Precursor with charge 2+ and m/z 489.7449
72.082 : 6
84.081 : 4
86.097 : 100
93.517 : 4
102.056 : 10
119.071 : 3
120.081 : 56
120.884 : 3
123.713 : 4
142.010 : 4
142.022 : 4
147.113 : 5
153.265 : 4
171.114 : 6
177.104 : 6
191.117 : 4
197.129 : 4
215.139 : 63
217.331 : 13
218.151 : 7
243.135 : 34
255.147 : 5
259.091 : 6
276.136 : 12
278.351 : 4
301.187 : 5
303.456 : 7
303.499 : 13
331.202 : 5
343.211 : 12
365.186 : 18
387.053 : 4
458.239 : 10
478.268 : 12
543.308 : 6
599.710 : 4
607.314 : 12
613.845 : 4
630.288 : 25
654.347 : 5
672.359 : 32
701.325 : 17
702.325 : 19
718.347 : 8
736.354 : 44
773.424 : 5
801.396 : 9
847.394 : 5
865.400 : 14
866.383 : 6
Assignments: immonium K-NH3 = 84.081, immonium L/I = 86.097, immonium E = 102.056, y1 = 147.113, a2 = 215.139, y2 = 218.151, b2 = 243.135, int EE = 259.091, y3-CH4SO = 301.187, y3 = 365.186, y4 = 478.268, y5 = 607.314, y6-CH4SO = 672.359, y6-H2O = 718.347, y6 = 736.354, y7-CH4SO = 801.396, y7-H2O = 847.394, y7 = 865.400
Suggested sequence: LEEEIM[Oxidation]AK - very high
Modified residues: oxidation on M6
Calculated monoisotopic mass: 977.4739 Da
Precursor mass error: +1.3 ppm
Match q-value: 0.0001

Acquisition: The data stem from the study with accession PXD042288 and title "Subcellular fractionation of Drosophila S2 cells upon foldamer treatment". This sample is of Drosophila melanogaster origin. Conditions of this sample: material: cultured cells; medium: Schneider's Drosophila medium; time: 48 h. For digestion, trypsin was used. The instrument in this experiment was Q Exactive HF; ions were fragmented by HCD.